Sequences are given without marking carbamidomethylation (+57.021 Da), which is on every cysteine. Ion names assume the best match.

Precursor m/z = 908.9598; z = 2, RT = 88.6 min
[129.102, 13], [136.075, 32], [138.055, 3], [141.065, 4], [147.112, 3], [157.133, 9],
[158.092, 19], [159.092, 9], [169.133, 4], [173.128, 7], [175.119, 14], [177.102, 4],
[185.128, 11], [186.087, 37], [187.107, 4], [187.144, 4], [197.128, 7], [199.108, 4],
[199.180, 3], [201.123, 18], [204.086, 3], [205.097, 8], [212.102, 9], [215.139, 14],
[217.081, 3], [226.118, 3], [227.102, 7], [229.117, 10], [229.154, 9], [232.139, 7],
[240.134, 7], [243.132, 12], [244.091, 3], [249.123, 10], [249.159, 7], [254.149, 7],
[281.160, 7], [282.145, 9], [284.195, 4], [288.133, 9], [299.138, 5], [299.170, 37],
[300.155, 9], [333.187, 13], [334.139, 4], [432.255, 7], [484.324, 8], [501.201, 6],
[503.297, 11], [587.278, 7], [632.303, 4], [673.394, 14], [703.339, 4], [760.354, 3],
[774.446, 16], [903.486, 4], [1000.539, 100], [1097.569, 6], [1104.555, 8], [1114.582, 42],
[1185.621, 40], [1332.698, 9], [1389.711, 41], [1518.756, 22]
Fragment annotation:
175.119 y1
232.139 y2
333.187 y3
432.255 y4
503.297 y5
673.394 y7
774.446 y8
903.486 y9
1000.539 y10
1114.582 y11
1185.621 y12
1332.698 y13
1389.711 y14
1518.756 y15
186.087 b2
299.170 b3
632.303 b6
703.339 b7
281.160 b3-H2O
282.145 b3-NH3
158.092 a2
157.133 internal-AL-CO
173.128 internal-VT-CO
177.102 internal-GF-CO
185.128 internal-AL
199.108 internal-PE-CO
201.123 internal-VT
205.097 internal-GF
212.102 internal-NP
215.139 internal-LE-CO
227.102 internal-PE
243.132 internal-LE
284.195 internal-LAV
300.155 internal-LEG
334.139 internal-EGF
Peptide: NALEGFANPETGLAVTGR
Assignment confidence: secure
Mods: none
Chemical formula: C78H125N23O27
Calculated mass: 1815.9115 Da
Precursor error: -3.6 ppm
Bond coverage: 15 of 17
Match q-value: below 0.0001
Source protein: Tyrosinase (tyr, A0A8M1PAD4)
Position in protein: 344-361
Taxon: Danio rerio
Order taken from the database: N1-A2, G12-L13

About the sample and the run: This one is from Danio rerio. Proteolysis: trypsin. The instrument was Q Exactive.